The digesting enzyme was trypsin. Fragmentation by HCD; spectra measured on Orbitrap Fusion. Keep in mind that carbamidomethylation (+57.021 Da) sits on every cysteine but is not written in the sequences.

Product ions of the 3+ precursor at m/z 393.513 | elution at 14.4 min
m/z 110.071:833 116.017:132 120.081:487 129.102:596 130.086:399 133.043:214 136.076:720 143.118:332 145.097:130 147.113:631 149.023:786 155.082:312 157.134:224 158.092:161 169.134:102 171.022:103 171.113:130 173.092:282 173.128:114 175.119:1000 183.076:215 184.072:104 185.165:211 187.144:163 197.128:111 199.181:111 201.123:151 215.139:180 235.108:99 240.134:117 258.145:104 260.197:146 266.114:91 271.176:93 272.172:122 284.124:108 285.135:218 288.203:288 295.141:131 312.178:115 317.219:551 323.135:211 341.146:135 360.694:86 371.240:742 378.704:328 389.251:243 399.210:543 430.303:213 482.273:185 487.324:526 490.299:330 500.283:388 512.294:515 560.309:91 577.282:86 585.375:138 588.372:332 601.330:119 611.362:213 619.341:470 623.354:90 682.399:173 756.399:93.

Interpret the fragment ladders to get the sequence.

The precursor is at m/z 393.513, its charge is 3+, and its neutral mass is 1177.517 Da.

y series, C-terminal residue first, counted from water plus a proton (19.018):
y1 175.119: +156.101 = R
y2 288.203: +113.084 = L/I
y3 389.251: +101.048 = T
y4 490.299: +101.048 = T
y5 619.341: +129.042 = E
y6 756.399: +137.058 = H
Taking the last y ion from MH+ leaves 422.13 = a stretch of undetermined residues

So far the sequence reads [gap 422.13]HETTLR, with masses in place of the unread parts. Each L may be isoleucine.

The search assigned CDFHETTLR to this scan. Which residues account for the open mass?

C[Carbamidomethyl]DF weighs 422.126, for the gap of 422.13.
Whole peptide: calculated 1177.519 Da, measured 1177.517.

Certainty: very high
Ion assignments: 175.119 y1, 288.203 y2, 389.251 y3, 490.299 y4, 619.341 y5, 756.399 y6, 378.704 y6++, 158.092 y1-NH3, 271.176 y2-NH3, 371.240 y3-H2O, 601.330 y5-H2O, 133.043 a1, 110.071 imm. H, 120.081 imm. F